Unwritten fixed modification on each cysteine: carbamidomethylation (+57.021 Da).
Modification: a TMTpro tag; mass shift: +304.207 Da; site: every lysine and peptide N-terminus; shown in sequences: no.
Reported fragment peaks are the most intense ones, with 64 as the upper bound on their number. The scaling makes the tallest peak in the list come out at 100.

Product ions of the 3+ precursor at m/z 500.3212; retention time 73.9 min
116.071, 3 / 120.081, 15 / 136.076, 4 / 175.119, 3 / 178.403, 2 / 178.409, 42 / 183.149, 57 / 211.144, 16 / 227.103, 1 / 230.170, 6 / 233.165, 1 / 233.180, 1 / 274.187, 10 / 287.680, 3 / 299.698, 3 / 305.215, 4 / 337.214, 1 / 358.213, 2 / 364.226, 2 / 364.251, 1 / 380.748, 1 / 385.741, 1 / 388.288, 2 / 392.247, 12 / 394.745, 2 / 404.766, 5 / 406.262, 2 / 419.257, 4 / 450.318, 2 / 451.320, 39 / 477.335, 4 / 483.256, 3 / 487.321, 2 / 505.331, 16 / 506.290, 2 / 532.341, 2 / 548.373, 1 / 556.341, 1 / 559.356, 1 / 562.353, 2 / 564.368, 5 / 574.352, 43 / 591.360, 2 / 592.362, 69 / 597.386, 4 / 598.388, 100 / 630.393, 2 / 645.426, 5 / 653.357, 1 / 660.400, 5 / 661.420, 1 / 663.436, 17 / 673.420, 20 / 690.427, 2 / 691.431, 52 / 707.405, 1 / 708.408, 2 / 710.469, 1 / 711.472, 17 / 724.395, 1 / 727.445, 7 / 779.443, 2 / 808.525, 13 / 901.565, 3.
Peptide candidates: {"SISVPIFK": "99%"}
Modifications: only the fixed ones | Elemental formula: C59[13C]14H121N11[15N]4O17 | Monoisotopic mass: 1497.9416 Da | Mass error: +0.1 ppm | Cleavages seen: 7 of 7 | Species: Homo sapiens | Measured neutral mass: 1497.942 Da | Termini: one end was not made by the enzyme | Residues whose order the peaks leave open: none
Interpreted peaks: {"120.081": "imm F", "183.149": "int. PI-CO", "211.144": "int. PI", "299.698": "y2²⁺", "305.215": "cleaved tag", "358.213": "int. PIF", "364.251": "a1", "392.247": "b1", "404.766": "y4²⁺", "451.320": "y1", "477.335": "a2", "487.321": "b2-H2O", "505.331": "b2", "564.368": "a3", "574.352": "b3-H2O", "592.362": "b3", "598.388": "y2", "663.436": "a4", "673.420": "b4-H2O", "691.431": "b4", "711.472": "y3", "808.525": "y4", "901.565": "b6"}

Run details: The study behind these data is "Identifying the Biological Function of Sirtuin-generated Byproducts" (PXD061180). The biological source of the sample is Homo sapiens. The sample: strain: HCT116; material: cell lysate; extract: soluble fraction after 48-58 °C heat gradient; multiplexed treatments: water control, O-acetyl-ADP-ribose, ADP-ribose, nicotinamide, NAD, AMP (1 mM each). Enzymatic digestion was performed using trypsin. Instrument and fragmentation method: Orbitrap Fusion Lumos, HCD.